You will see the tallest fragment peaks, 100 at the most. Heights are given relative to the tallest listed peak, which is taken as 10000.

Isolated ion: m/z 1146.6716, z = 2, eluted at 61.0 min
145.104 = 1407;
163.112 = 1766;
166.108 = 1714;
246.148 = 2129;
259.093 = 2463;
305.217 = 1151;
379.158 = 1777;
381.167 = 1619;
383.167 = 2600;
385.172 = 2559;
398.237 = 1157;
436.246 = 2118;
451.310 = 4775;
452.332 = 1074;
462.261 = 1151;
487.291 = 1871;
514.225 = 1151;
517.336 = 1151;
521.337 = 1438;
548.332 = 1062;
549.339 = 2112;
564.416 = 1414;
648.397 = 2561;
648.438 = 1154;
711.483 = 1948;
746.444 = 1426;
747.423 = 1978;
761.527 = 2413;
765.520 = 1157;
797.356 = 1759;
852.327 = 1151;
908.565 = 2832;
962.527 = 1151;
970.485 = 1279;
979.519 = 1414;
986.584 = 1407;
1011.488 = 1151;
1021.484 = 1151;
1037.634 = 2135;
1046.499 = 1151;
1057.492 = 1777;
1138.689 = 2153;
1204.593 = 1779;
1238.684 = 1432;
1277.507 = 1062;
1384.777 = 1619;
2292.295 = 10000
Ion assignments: 451.310 -> y(1) +K(itraq8) | 711.483 -> y(3) +LF | 986.584 -> y(6) +GFA | 1384.777 -> y(10) | 436.246 -> b(1) +(itraq8)-M | 549.339 -> b(2) +L | 648.397 -> b(3) +V | 908.565 -> b(5) +LF | 1238.684 -> y(9)-NH3 | 521.337 -> a(2)
Best candidate: (itraq8)-MLVLFETPAGFALFK(itraq8)
Certainty: 0.99
Explained intensity: 25%
Backbone bonds with an ion: 7 of 14
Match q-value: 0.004
Precursor neutral mass: 2291.329 Da
Order not shown by the fragments: L4-F5, E6-A9, G10-A12, L13-F14

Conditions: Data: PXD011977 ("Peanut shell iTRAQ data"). Sampled organism(s): Arachis hypogaea. Recorded for this sample: run type: fraction series; material: shell; extract: high-pH reversed-phase peptide fraction; itraq channels: mixed treatment conditions. Proteolysis: trypsin. Data acquired on TripleTOF 5600.